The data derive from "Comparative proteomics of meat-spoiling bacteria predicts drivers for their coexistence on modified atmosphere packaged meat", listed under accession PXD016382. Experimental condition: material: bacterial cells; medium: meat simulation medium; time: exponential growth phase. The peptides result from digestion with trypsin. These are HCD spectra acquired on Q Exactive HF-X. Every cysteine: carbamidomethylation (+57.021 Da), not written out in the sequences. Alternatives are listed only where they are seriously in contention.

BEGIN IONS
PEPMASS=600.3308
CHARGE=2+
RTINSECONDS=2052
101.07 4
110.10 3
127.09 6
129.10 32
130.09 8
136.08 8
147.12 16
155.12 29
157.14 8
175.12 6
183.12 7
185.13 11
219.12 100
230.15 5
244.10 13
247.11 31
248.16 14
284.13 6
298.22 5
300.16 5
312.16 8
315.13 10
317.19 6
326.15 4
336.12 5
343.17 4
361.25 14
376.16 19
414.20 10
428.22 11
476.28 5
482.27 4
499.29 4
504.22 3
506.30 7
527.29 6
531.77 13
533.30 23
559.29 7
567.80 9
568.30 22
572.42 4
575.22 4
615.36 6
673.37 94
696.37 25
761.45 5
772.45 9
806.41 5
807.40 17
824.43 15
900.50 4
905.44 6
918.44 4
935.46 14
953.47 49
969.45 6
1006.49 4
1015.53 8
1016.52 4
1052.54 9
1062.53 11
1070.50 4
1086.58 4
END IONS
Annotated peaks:
ion	m/z
y1 +R	175.12
y6	673.37
y7 +V	772.45
y8 +Q	900.50
y9 +D	1015.53
y10 +A	1086.58
b2 +IA	185.13
b3 +D	300.16
b4 +Q	428.22
b5 +V	527.29
y5-NH3	559.29
a2	157.14
a5	499.29
internal-ADQ	315.13
internal-DQV	343.17
internal-ADQV	414.20
immonium Q	101.07
Leading candidate: IADQVPSVSQR - 99%
Formula: C50H86N16O18; Error: +13.7 ppm; Intensity explained: 25%; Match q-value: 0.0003; Order not shown by the fragments: P6-Q10
Further peaks fit a co-eluting peptide: M(+15.99)VEQYGDLTK [z=2] - y1 147.12, b2 247.11, y2 248.16, y3 361.25, b3 376.16, y4 476.28, b4 504.22, y5 533.30, y6 696.37, y7 824.43, y8 953.47, y9 1052.54